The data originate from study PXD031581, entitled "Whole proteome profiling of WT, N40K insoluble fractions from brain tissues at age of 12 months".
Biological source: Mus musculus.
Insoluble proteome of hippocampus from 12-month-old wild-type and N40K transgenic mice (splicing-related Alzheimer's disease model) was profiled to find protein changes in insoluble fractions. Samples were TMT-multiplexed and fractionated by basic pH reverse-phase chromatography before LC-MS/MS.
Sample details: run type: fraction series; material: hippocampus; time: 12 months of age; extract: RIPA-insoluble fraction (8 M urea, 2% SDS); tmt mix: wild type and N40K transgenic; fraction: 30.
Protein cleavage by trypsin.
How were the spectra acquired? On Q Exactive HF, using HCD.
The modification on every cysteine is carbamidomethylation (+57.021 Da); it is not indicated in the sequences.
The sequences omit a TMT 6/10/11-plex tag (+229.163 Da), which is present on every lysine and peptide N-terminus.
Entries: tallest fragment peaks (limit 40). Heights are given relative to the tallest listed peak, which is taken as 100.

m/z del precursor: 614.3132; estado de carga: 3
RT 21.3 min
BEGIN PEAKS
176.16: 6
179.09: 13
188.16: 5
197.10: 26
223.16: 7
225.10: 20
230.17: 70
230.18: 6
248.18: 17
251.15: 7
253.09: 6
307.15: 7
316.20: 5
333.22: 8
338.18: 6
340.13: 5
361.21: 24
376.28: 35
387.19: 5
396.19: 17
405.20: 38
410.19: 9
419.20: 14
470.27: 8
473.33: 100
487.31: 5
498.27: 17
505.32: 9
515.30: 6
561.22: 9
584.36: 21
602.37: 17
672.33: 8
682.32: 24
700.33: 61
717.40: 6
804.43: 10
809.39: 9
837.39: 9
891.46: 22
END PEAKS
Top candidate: MHDSHLSSDEPK
Certainty: confident, 99%
Modifications: only the fixed ones
Formula: C72[13C]8H127N19[15N]2O26S
Mass error: -0.7 ppm
Intensity explained: 80%
Cleavages seen: 11 of 11
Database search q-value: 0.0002
Protein match: Excitatory amino acid transporter 2 (Slc1a2, P43006)
Position in protein: 18-29
Species: Mus musculus
Identified fragments:
BEGIN PEAKS
176.16: 6 <?>
179.09: 13 <?>
188.16: 5 <?>
197.10: 26 <SH-CO internal>
223.16: 7 <HL-CO internal>
225.10: 20 <SH internal>
230.17: 70 <whole tag>
230.18: 6 <?>
248.18: 17 <?>
251.15: 7 <HL internal>
253.09: 6 <HD internal>
307.15: 7 <b3++>
316.20: 5 <?>
333.22: 8 <a1>
338.18: 6 <SHL internal>
340.13: 5 <HDS internal>
361.21: 24 <b1>
376.28: 35 <y1>
387.19: 5 <?>
396.19: 17 <?>
405.20: 38 <?>
410.19: 9 <b5-H2O++>
419.20: 14 <b5++>
470.27: 8 <a2>
473.33: 100 <y2>
487.31: 5 <?>
498.27: 17 <b2>
505.32: 9 <?>
515.30: 6 <?>
561.22: 9 <?>
584.36: 21 <y3-H2O>
602.37: 17 <y3>
672.33: 8 <y10++>
682.32: 24 <b4-H2O>
700.33: 61 <b4>
717.40: 6 <y4>
804.43: 10 <y5>
809.39: 9 <a5>
837.39: 9 <b5>
891.46: 22 <y6>
END PEAKS